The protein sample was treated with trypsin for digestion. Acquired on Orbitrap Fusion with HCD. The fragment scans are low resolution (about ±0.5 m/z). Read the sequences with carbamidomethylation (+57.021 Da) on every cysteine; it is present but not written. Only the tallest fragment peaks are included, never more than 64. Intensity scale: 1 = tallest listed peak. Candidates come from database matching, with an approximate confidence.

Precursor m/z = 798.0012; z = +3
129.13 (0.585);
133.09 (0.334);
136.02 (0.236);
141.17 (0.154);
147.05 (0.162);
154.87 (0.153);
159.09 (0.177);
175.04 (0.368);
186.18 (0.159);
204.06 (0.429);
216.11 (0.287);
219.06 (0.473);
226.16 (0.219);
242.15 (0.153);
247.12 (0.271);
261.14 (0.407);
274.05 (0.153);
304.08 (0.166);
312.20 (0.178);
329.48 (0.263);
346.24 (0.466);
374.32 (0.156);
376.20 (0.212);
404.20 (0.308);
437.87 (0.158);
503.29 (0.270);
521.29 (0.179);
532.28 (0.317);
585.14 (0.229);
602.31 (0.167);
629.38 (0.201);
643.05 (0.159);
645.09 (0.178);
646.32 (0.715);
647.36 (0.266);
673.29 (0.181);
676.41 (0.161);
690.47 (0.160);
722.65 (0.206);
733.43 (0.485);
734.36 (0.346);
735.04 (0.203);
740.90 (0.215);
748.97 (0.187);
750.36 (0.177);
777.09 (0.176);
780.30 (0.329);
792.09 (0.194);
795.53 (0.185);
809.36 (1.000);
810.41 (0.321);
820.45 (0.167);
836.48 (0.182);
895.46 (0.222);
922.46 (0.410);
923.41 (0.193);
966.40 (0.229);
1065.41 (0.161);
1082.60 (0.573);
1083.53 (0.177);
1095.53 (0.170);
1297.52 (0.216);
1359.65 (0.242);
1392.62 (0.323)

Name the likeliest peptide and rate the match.
M[Oxidation]VVCTCQAESQCLYNQNDR
Confidence: very strong
Also possible: nothing close

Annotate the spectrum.
y6	809.36
y5	646.32
y8	1082.60
a2	219.06
b3	346.24
y7	922.46
y1	175.04
y6 M+1	810.41
y4	532.28
y3	404.20
b2	247.12
y5 M+1	647.36
imm Y	136.02
b8	966.40
b7	895.46
y10	1297.52
y5-NH3	629.38
y7 M+1	923.41
y8 M+1	1083.53
b9	1095.53

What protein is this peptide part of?
Mucin 4, cell surface associated (A0A4X1TNC5), residues 794 to 812 (shared; other genes: 9).

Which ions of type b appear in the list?
b2, b3, b7, b8 and b9.